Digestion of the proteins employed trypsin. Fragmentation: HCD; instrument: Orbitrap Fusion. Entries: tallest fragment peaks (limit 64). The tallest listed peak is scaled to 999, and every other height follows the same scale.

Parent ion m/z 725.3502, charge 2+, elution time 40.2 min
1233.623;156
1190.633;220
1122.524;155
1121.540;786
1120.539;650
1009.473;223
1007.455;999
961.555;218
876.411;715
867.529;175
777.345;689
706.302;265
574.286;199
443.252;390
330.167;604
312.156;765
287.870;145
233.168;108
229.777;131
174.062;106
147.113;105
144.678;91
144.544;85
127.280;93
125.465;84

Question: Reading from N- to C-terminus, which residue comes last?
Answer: K (lysine).

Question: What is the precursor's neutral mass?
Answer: Evaluating 2 × (m/z − 1.00728) gives 1448.686 Da.

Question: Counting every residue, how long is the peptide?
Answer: A total of 12 residues.

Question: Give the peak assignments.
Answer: 147.113 y1 +K, 706.302 y5, 777.345 y6 +A, 876.411 y7 +V, 1007.455 y8 +M, 1120.539 y9 +L, 1233.623 y10 +I, 330.167 b3 +DTI, 443.252 b4 +L, 574.286 b5 +M, 312.156 b3-H2O, 1121.540 y9 iso1

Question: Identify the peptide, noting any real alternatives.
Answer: DTILMVADEWEK [0.99]

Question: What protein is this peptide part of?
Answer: Aspartate--tRNA(Asp/Asn) ligase (aspS, A0A0D8FR63), residues 391 to 402.

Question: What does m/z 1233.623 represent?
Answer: Peak at m/z 1233.623, assigned y10: the last 10 residues (ILMVADEWEK), charge 1+.